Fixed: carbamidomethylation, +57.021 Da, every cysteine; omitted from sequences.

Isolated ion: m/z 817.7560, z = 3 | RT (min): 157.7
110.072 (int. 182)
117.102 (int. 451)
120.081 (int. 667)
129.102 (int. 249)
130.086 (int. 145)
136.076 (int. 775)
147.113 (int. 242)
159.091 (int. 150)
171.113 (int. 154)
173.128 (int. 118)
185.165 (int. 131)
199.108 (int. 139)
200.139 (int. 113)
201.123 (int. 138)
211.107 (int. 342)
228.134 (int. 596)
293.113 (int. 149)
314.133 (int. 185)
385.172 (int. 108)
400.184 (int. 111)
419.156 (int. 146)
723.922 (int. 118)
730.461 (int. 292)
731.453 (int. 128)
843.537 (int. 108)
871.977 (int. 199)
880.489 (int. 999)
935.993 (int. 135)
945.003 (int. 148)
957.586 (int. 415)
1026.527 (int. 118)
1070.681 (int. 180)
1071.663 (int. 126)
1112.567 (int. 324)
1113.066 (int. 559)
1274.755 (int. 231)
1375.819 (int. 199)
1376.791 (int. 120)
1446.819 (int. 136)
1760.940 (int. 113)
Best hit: VQGDYEPTDATGFININSLRLK
Posterior probability: 99%
Competing matches: none close
Molecular formula: C108H171N29O36 | Precursor error: +0.8 ppm | Organism: Homo sapiens | Order not fixed by the main ion series: V1-Q2, G3-D4, P7-D9, G12-F13, N17-L21
Peak identities:
120.081	imm F
129.102	y1-H2O
130.086	y1-NH3
136.076	imm Y
147.113	y1
171.113	PT-CO internal
173.128	SL-CO internal
199.108	PT internal
200.139	a2
201.123	SL internal
211.107	b2-NH3
228.134	b2
293.113	YE internal
314.133	PTD internal
385.172	PTDA internal
400.184	b4
723.922	y13++
730.461	y6
843.537	y7
871.977	y16-NH3++
880.489	y16++
935.993	y17-H2O++
945.003	y17++
957.586	y8
1026.527	y18++
1070.681	y9
1112.567	y20++
1113.066	y20++ isotope
1274.755	y11
1375.819	y12
1446.819	y13

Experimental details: The analysed material came from Homo sapiens. Conditions of this sample: method: Q Exactive, LC-MS/MS. The experiment used HCD for fragmentation.